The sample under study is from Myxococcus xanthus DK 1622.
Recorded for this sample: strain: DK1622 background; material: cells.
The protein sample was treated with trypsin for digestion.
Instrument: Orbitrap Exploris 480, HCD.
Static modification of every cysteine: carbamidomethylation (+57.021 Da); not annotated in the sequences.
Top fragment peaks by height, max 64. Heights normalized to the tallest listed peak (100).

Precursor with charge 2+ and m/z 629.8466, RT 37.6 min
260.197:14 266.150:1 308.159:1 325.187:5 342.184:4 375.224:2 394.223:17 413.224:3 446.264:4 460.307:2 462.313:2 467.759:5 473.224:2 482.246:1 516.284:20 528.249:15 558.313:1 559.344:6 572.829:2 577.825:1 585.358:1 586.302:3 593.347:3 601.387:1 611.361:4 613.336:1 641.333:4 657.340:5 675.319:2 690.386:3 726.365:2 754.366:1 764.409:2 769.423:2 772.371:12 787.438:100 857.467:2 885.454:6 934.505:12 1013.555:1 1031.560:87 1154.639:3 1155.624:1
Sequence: NLPFPMLADIK 0.50; or NLPFPMLADLK 0.50
Leucine and isoleucine cannot be told apart here.
Observed mass: 1257.679 Da
Marked peaks (best match): y2 (260.197), b3-NH3 (308.159), b3 (325.187), internal PFP (342.184), y3 (375.224), y7^2 (394.223), internal PMLA (413.224), y4 (446.264), y8^2 (467.759), internal PFPM (473.224), y9^2 (516.284), internal PMLAD (528.249), y5 (559.344), y10^2 (572.829), internal PFPML (586.302), internal PMLADI (641.333), internal PFPMLA (657.340), y6 (690.386), y7-H2O (769.423), y7 (787.438), y8 (934.505), y9-H2O (1013.555), y9 (1031.560)